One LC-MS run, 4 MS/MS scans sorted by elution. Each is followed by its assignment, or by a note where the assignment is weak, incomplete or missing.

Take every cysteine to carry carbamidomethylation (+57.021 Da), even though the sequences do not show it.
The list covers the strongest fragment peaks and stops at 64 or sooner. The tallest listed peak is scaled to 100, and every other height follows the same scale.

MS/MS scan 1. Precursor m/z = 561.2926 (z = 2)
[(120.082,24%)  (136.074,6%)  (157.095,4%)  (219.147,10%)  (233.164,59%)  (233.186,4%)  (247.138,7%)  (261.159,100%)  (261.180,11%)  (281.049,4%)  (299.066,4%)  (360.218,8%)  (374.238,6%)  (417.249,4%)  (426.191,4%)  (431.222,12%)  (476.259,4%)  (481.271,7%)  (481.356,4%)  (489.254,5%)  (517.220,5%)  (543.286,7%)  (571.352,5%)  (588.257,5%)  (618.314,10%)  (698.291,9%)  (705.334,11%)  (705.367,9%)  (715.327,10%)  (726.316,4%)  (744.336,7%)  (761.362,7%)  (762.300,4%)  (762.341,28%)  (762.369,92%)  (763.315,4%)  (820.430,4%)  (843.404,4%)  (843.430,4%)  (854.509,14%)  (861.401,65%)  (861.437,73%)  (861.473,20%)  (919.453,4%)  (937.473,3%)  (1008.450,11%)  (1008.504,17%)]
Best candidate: LFVGSEDNIK
Confidence: firm, 99%
Chemical formula: C50H80N12O17
Mass error: -5.2 ppm
From protein: Uncharacterized protein (T265_02075, A0A075AII7)
Position in protein: 28-37
Organism: Opisthorchis viverrini
Peak assignments:
[(120.082,24%) [immonium F]  (136.074,6%) [?]  (157.095,4%) [int VG]  (219.147,10%) [?]  (233.164,59%) [a2]  (233.186,4%) [?]  (247.138,7%) [?]  (261.159,100%) [b2]  (261.180,11%) [?]  (281.049,4%) [?]  (299.066,4%) [?]  (360.218,8%) [b3]  (374.238,6%) [y3]  (417.249,4%) [b4]  (426.191,4%) [?]  (431.222,12%) [y8(2+)]  (476.259,4%) [?]  (481.271,7%) [?]  (481.356,4%) [?]  (489.254,5%) [y4]  (517.220,5%) [?]  (543.286,7%) [?]  (571.352,5%) [?]  (588.257,5%) [?]  (618.314,10%) [y5]  (698.291,9%) [?]  (705.334,11%) [y6]  (705.367,9%) [?]  (715.327,10%) [?]  (726.316,4%) [?]  (744.336,7%) [y7-18]  (761.362,7%) [?]  (762.300,4%) [?]  (762.341,28%) [?]  (762.369,92%) [y7]  (763.315,4%) [?]  (820.430,4%) [?]  (843.404,4%) [?]  (843.430,4%) [y8-18]  (854.509,14%) [?]  (861.401,65%) [?]  (861.437,73%) [y8]  (861.473,20%) [?]  (919.453,4%) [?]  (937.473,3%) [?]  (1008.450,11%) [?]  (1008.504,17%) [y9]]

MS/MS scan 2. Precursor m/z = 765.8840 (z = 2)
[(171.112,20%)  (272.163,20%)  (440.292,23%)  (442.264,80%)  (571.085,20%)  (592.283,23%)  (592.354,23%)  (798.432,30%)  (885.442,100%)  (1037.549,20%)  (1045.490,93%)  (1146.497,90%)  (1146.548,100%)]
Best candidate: ALSITCSPVCPPTK
Confidence: good, 90%
Chemical formula: C65H111N17O21S2
Mass error: -3.1 ppm
Peak assignments:
[(171.112,20%) [?]  (272.163,20%) [b3]  (440.292,23%) [?]  (442.264,80%) [y4]  (571.085,20%) [?]  (592.283,23%) [?]  (592.354,23%) [?]  (798.432,30%) [y7]  (885.442,100%) [y8]  (1037.549,20%) [?]  (1045.490,93%) [y9]  (1146.497,90%) [?]  (1146.548,100%) [y10]]

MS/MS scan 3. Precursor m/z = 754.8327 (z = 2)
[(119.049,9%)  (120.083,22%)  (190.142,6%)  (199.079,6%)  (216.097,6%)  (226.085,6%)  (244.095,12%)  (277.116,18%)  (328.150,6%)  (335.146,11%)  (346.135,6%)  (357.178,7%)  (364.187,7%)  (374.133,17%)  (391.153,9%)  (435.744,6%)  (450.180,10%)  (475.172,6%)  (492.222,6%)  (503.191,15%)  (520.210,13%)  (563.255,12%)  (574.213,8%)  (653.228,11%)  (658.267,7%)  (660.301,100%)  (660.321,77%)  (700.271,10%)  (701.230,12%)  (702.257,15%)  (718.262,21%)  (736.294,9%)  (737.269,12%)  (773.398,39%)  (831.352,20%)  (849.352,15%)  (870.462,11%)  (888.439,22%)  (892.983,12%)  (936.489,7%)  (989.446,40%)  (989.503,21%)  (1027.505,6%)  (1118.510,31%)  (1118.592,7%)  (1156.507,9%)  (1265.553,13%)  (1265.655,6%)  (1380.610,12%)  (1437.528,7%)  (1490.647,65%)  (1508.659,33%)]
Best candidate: QDFETDIPLDCR
Confidence: firm, 99%
Chemical formula: C63H97N17O24S
Mass error: -6.9 ppm
Peak assignments:
[(119.049,9%) [?]  (120.083,22%) [immonium F]  (190.142,6%) [?]  (199.079,6%) [?]  (216.097,6%) [a2]  (226.085,6%) [b2-18]  (244.095,12%) [b2]  (277.116,18%) [int FE]  (328.150,6%) [?]  (335.146,11%) [y2]  (346.135,6%) [?]  (357.178,7%) [?]  (364.187,7%) [?]  (374.133,17%) [b3-17]  (391.153,9%) [b3]  (435.744,6%) [?]  (450.180,10%) [y3]  (475.172,6%) [?]  (492.222,6%) [?]  (503.191,15%) [b4-17]  (520.210,13%) [b4]  (563.255,12%) [y4]  (574.213,8%) [?]  (653.228,11%) [?]  (658.267,7%) [?]  (660.301,100%) [?]  (660.321,77%) [y5]  (700.271,10%) [?]  (701.230,12%) [?]  (702.257,15%) [?]  (718.262,21%) [b6-18]  (736.294,9%) [b6]  (737.269,12%) [?]  (773.398,39%) [y6]  (831.352,20%) [b7-18]  (849.352,15%) [b7]  (870.462,11%) [?]  (888.439,22%) [y7]  (892.983,12%) [?]  (936.489,7%) [?]  (989.446,40%) [y8]  (989.503,21%) [?]  (1027.505,6%) [?]  (1118.510,31%) [y9]  (1118.592,7%) [?]  (1156.507,9%) [b10-18]  (1265.553,13%) [y10]  (1265.655,6%) [?]  (1380.610,12%) [y11]  (1437.528,7%) [?]  (1490.647,65%) [?]  (1508.659,33%) [precursor]]

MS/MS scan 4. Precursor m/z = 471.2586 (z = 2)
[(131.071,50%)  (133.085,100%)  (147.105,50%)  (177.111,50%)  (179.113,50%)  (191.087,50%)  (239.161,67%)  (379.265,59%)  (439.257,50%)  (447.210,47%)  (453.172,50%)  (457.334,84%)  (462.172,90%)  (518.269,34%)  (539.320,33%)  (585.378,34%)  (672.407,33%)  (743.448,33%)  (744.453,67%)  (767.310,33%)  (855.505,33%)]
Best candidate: unidentified

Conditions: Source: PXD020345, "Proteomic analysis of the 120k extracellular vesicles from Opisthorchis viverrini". The material is from Opisthorchis viverrini. The study characterises the proteome of purified 120k extracellular vesicles secreted by adult Opisthorchis viverrini liver flukes. The vesicles were split by sequential extraction into surface peptides released by trypsin shaving, intravesicular cargo proteins and membrane proteins. Cargo and membrane proteins were each run on a gel and cut into five slices. Vesicles from adult fluke culture medium purified by ultracentrifugation and an iodixanol gradient; trypsin shaving, sonication cargo release, Triton/SDS membrane solubilisation; in-gel digestion (5 slices); Eksigent nanoLC C18, TripleTOF 6600, positive mode, information-dependent acquisition. Sample conditions: material: 120k extracellular vesicles from adult worm excretory/secretory products; medium: RPMI 1640 with 1% glucose; fraction: gel slice 5. Digested with trypsin. The spectra were recorded on TripleTOF 6600.